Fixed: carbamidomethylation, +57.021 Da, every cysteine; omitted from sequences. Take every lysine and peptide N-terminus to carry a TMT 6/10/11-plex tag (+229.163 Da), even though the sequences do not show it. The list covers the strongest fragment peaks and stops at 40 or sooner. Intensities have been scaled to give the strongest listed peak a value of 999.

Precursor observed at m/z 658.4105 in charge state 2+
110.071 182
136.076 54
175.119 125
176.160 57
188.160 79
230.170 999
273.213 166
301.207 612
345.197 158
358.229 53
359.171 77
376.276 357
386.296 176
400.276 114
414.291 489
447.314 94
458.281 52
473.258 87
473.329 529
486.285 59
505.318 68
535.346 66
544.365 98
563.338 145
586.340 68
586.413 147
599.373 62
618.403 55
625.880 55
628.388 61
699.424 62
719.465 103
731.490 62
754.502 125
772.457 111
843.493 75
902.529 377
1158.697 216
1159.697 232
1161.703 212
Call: ALPFNAPK
Posterior probability: 0.99
Competing matches: nothing close
Calculated monoisotopic mass: 1314.8066 Da; Precursor error: -0.1 ppm; Matched intensity: 59%; Backbone bonds with an ion: 5 of 7; Source protein: Uncharacterized protein RGD1310931_predicted (Ccdc124, A6K9Y9); Observed mass: 1314.806 Da
Peak labels: 376.276 y1 | 473.329 y2 | 544.365 y3 | 902.529 y6 | 301.207 b1 | 414.291 b2 | 772.457 b5 | 843.493 b6 | 273.213 a1 | 386.296 a2 | 359.171 internal PFN | 230.170 whole tag

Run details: This sample is of Rattus norvegicus origin. Proteins were proteolysed with trypsin. Source instrument: LTQ Orbitrap Elite.